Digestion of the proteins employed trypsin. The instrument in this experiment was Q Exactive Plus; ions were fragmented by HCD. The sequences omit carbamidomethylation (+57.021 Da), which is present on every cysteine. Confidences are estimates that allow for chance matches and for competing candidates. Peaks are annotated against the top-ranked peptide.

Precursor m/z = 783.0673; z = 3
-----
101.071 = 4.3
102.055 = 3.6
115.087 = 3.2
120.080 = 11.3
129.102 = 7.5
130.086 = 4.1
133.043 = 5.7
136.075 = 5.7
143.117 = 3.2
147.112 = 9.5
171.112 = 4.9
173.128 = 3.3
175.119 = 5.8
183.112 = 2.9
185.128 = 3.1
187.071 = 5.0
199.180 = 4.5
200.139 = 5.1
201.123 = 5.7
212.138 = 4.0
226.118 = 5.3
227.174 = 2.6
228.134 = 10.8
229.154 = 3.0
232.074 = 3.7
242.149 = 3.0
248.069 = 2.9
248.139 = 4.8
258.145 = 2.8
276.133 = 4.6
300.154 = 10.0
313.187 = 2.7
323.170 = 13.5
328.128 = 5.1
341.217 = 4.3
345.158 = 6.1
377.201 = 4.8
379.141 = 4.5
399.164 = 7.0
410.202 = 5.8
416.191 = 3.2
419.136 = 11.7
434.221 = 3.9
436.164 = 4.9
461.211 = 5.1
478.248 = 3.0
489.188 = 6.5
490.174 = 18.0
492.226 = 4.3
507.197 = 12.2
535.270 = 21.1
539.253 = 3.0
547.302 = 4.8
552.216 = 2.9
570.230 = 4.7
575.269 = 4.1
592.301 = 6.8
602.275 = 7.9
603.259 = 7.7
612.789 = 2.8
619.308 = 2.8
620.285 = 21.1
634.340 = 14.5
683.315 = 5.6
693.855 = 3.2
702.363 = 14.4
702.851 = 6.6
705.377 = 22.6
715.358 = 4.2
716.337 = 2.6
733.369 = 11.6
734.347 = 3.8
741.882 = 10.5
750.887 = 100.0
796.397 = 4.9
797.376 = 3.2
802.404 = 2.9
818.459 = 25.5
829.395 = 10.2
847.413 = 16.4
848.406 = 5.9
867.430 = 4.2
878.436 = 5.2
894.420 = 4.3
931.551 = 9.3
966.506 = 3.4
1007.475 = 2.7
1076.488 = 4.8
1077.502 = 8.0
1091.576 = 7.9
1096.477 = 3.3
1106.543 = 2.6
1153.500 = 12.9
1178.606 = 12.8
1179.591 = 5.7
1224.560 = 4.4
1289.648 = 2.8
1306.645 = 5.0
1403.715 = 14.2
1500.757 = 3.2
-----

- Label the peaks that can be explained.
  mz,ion
147.112,y1 +K
377.201,y3 +TE
478.248,y4 +T
535.270,y5 +G
634.340,y6 +V
705.377,y7 +A
818.459,y8 +L
931.551,y9 +I
1091.576,y10 +C
1178.606,y11 +S
1403.715,y13 +PQ
702.363,y13(2+)
1500.757,y14 +P
750.887,y14(2+)
276.133,b2 +QF
436.164,b3 +C
507.197,b4 +A
620.285,b5 +I
733.369,b6 +I
847.413,b7 +N
129.102,y1-18
130.086,y1-17
258.145,y2-18
1289.648,y12-17
693.855,y13-17(2+)
741.882,y14-18(2+)
419.136,b3-17
489.188,b4-18
490.174,b4-17
602.275,b5-18
603.259,b5-17
715.358,b6-18
716.337,b6-17
829.395,b7-18
101.071,a1
248.139,a2
143.117,internal AV-28
171.112,internal AV
185.128,internal AI
199.180,internal II-28
200.139,internal IN-28
226.118,internal PQ
227.174,internal II
228.134,internal IN
232.074,internal CA
248.069,internal SC
323.170,internal PPQ
341.217,internal IIN
345.158,internal CAI
379.141,internal FCA
410.202,internal PPQS
492.226,internal FCAI
570.230,internal PPQSC
683.315,internal PPQSCI
102.055,immonium E
120.080,immonium F
133.043,immonium C(cam)

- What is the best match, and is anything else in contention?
  QFCAIINPPQSCILAVGTTEK [almost certain, 99%]

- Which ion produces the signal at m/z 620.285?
  You are looking at b5 at m/z 620.285, which corresponds to the first 5 residues (QFCAI), charge 1+.

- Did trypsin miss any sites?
  No, none.